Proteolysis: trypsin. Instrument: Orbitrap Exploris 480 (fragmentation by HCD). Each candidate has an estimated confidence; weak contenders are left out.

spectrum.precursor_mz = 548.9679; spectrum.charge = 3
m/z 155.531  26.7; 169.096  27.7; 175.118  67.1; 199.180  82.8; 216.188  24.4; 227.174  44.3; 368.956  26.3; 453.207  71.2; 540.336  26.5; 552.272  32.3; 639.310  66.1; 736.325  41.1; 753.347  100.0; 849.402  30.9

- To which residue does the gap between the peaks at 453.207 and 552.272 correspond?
  The gap amounts to 99.065; the matching residue is valine (V) at residue mass 99.068.

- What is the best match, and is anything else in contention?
  LLEIAPAALNSVYDR (0.99)

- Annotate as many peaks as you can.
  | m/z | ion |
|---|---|
| 175.118 | y1 |
| 453.207 | y3 |
| 552.272 | y4 |
| 639.310 | y5 |
| 753.347 | y6 |
| 227.174 | b2 |
| 540.336 | b5 |
| 736.325 | y6-NH3 |
| 849.402 | y7-NH3 |
| 199.180 | a2 |
| 169.096 | int AP |

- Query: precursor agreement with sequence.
  Expected m/z 548.9700; deviation -3.9 ppm.